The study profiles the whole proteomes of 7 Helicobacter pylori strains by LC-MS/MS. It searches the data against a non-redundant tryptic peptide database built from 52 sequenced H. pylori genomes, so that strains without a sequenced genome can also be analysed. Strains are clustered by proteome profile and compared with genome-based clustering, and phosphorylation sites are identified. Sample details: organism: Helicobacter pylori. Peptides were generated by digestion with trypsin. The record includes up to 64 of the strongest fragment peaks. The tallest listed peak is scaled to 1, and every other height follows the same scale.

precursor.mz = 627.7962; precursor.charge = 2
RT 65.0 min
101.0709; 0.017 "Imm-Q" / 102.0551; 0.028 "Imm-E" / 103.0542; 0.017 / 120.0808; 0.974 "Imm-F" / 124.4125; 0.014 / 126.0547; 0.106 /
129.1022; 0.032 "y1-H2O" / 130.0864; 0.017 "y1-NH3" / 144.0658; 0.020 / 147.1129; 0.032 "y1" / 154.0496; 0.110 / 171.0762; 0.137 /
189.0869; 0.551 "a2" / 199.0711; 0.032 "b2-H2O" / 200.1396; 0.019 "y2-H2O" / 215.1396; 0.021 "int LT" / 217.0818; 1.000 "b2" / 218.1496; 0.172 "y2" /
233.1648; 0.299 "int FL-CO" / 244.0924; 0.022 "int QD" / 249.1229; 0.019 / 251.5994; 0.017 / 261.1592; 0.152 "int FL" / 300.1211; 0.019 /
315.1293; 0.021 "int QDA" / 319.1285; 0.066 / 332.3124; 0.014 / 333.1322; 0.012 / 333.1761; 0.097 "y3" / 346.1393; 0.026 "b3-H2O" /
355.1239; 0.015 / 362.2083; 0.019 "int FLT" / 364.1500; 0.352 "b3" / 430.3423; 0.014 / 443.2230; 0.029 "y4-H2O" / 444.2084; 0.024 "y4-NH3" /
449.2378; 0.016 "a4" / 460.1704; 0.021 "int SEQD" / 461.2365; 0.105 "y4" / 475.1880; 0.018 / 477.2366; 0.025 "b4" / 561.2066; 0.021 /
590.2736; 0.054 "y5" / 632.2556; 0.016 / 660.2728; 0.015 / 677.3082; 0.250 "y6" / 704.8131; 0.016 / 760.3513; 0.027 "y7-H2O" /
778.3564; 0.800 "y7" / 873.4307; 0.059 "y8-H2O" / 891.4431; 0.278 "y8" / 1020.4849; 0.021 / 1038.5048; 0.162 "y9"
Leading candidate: SEFLTSEQDAK 0.99
Modified residues: none
Formula: C53H83N13O22
Precursor mass error: +0.2 ppm
Intensity explained: 89%
From protein: NADH-quinone oxidoreductase subunit I (nuoI, O25858)
Species: Helicobacter pylori
Measured neutral mass: 1253.578 Da
Residues the ladder does not order: S1-E2